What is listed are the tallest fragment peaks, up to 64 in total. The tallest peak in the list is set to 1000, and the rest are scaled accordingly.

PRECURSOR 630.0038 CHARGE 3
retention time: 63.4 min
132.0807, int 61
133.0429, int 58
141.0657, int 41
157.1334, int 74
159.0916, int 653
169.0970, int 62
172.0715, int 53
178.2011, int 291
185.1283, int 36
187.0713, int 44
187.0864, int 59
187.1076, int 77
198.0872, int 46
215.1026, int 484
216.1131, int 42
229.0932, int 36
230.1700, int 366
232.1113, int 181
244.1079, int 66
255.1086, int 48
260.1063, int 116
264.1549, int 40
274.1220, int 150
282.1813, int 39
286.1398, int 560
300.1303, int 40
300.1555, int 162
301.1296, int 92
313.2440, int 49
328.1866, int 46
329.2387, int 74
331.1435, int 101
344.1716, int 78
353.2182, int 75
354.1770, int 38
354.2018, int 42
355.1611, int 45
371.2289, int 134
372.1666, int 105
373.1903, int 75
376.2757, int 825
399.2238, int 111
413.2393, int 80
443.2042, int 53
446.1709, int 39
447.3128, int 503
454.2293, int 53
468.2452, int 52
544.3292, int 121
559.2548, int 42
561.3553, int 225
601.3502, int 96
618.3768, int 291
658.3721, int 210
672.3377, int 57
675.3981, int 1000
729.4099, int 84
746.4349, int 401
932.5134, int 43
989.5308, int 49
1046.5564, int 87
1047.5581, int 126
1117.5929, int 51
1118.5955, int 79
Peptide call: VDAILC[+57.0215]VAGGWAGGNAK[+229.1629]
Reliability: almost certain, 99%
Mods: carbamidomethylation on C6 and a TMT 6/10/11-plex tag on K17
Molecular formula: C80[13C]4H135N22[15N]O24S
Share of listed intensity explained: 83%
Cleavages seen: 14 of 16
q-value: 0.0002
From protein: Dihydropteridine reductase (Qdpr, Q8BVI4)
Organism: Mus musculus
Neutral mass: 1886.990 Da
Identified fragments:
675.3981	y5
376.2757	y1
159.0916	immonium W
286.1398	b3
447.3128	y2
215.1026	b2
746.4349	y6
230.1700	whole tag
618.3768	y4
561.3553	y3
658.3721	y5-NH3
232.1113	internal C[+57.0215]V-CO
300.1555	internal DAI
274.1220	internal LC[+57.0215]
371.2289	a4
544.3292	y3-NH3
260.1063	internal C[+57.0215]V
399.2238	b4
372.1666	internal AGGW
331.1435	internal C[+57.0215]VA
601.3502	y4-NH3
301.1296	internal GGW
1046.5564	y9
729.4099	y6-NH3
413.2393	internal DAIL
187.1076	a2
373.1903	internal LC[+57.0215]V
157.1334	internal AI-CO
244.1079	internal GW
133.0429	immonium C(cam)
672.3377	b6
172.0715	internal GN
1117.5929	y10
989.5308	y8
187.0713	internal DA
932.5134	y7
216.1131	internal GW-CO
300.1303	internal AGGN
229.0932	internal GGN
185.1283	internal AI

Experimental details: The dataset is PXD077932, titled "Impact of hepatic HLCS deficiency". This sample is of Mus musculus origin. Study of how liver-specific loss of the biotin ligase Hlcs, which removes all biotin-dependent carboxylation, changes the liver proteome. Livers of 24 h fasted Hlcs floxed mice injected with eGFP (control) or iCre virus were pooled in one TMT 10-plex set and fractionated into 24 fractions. The sample: run type: fraction series; material: liver; genotype: Hlcs floxed; time: 24 h fasted; tmt mix: eGFP-injected control and iCre-injected Hlcs liver knockout; fraction: 7. Digestion: trypsin. Instrument: Orbitrap Fusion Lumos; fragmentation: HCD.